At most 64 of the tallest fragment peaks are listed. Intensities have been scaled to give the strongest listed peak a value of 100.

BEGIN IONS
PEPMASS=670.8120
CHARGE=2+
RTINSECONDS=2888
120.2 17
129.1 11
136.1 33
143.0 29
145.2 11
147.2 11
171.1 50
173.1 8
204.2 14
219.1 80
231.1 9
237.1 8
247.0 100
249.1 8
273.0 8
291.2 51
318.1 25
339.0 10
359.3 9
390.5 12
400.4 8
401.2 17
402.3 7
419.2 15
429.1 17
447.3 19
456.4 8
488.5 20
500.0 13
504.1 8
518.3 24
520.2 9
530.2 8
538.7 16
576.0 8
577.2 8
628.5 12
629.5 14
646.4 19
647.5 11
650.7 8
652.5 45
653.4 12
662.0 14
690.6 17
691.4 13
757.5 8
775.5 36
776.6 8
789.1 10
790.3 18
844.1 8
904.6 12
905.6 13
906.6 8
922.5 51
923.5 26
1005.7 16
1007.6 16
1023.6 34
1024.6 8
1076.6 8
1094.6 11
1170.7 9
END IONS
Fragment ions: 147.2 [y1] | 204.2 [y2] | 291.2 [y3] | 447.3 [y5] | 518.3 [y6] | 646.4 [y7] | 775.5 [y8] | 922.5 [y9] | 1023.6 [y10] | 1094.6 [y11] | 247.0 [b2] | 318.1 [b3] | 419.2 [b4] | 129.1 [y1-H2O] | 757.5 [y8-H2O] | 401.2 [b4-H2O] | 219.1 [a2] | 662.0 [parent-H2O^2] | 120.2 [imm(F)] | 776.6 [y8 isotope] | 923.5 [y9 isotope] | 1024.6 [y10 isotope]
Likeliest peptide: DMATFEQAGVSGK
Probability: 0.99
Precursor mass error: +1.2 ppm; Explained intensity: 51%; Bonds covered: 10 of 12; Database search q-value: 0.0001; Order taken from the database: D1-M2, G9-V10

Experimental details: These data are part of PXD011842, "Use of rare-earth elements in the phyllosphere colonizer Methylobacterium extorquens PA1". This one is from Methylorubrum extorquens PA1. Conditions of this sample: strain: PA1; material: bacterial cells. Proteins were digested with trypsin. Setup: Orbitrap Fusion, HCD. Low-resolution MS/MS; allow 0.5 m/z on fragment masses.